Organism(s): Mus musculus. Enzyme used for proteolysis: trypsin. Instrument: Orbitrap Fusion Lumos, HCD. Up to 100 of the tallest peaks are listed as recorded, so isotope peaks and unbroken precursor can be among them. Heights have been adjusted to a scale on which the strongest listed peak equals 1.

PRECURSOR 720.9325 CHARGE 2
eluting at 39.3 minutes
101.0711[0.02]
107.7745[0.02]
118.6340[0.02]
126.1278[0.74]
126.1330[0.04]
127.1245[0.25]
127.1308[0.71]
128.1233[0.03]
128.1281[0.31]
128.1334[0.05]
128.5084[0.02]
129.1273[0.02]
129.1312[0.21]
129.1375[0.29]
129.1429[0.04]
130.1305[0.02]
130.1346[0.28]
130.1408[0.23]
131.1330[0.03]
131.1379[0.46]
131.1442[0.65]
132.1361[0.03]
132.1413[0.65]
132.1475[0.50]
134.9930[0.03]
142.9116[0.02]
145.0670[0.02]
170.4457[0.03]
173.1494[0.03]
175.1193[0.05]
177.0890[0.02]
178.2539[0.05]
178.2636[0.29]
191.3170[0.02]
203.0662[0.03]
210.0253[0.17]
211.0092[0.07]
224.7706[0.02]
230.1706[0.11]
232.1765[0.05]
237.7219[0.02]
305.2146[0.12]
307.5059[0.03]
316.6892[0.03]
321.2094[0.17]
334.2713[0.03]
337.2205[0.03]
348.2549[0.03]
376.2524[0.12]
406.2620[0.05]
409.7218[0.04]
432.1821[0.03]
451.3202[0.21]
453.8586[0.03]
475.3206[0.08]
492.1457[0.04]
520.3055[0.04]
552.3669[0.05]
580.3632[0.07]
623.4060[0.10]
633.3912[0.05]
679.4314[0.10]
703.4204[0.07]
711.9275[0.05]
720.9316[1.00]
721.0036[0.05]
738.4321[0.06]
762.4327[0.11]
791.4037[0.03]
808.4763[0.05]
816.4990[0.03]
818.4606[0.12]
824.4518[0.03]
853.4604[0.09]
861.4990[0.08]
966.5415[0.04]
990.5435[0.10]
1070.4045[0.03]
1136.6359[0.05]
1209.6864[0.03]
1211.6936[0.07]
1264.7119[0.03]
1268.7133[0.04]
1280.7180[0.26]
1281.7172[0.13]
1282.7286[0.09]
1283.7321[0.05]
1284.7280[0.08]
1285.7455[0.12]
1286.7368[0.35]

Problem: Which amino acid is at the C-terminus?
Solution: Lysine (K)

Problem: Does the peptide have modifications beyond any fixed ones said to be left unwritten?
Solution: Yes. Reportable: a TMTpro tag on the N-terminus and a TMTpro tag on K7.

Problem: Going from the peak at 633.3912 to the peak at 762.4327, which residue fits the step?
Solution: Here the gap is 129.0415, a match for glutamate (E) with its residue mass of 129.0426.

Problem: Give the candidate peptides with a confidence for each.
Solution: (tmtpro)-TNLEVEK(tmtpro), probability 98%

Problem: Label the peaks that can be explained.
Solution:
451.32  y1
580.36  y2
679.43  y3
808.48  y4
406.26  b1
520.31  b2
633.39  b3
762.43  b4
861.50  b5
990.54  b6
711.93  precursor-H2O(2+)
720.93  precursor(2+)
305.21  intact tag
126.13  reporter
126.13  reporter
127.12  reporter
127.13  reporter
128.12  reporter
128.13  reporter
128.13  reporter
129.13  reporter
129.13  reporter
129.14  reporter
129.14  reporter
130.13  reporter
130.13  reporter
130.14  reporter
131.13  reporter
131.14  reporter
131.14  reporter
132.14  reporter
132.14  reporter
132.15  reporter

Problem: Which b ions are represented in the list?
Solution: b1, b2, b3, b4, b5 and b6.

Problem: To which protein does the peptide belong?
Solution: Titin (Ttn, A2ASS6), residues 24685 to 24691 (shared; other genes: 1).

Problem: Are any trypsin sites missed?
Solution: No site was missed.

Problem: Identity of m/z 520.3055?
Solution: Assignment for m/z 520.3055: b2, i.e. the first 2 residues (TN), charge 1+.